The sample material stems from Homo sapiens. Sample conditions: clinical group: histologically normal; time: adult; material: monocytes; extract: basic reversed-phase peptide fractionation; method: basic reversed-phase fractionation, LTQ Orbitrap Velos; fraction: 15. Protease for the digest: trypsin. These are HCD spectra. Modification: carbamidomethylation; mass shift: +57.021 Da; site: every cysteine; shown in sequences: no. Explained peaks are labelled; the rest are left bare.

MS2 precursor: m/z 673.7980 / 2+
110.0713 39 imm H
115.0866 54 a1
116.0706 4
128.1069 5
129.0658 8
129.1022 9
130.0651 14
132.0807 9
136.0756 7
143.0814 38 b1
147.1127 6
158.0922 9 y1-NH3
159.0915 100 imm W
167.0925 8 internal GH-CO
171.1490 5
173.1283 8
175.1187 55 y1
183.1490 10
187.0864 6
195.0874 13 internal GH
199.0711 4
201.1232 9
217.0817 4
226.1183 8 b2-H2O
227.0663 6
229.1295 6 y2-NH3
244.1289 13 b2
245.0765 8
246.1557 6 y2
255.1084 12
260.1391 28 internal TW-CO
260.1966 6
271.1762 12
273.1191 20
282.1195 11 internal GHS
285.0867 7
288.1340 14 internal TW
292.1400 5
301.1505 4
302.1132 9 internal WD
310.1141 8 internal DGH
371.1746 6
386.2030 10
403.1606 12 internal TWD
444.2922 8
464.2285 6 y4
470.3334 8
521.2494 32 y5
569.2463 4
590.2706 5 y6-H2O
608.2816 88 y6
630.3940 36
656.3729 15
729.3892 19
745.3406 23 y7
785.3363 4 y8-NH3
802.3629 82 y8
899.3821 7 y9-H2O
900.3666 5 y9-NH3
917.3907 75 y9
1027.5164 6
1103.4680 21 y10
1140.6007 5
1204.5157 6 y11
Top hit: [+43.0058]-VTWDGHSGSMAR [high]
Molecular formula: C55H83N19O19S
Matched intensity: 72%
Cleavages seen: 10 of 11
Source protein: Splicing factor 3A subunit 1 (SF3A1, Q15459)
Location: 500-511
Protein's organism: Homo sapiens
Stretches of unproven order: S9-M10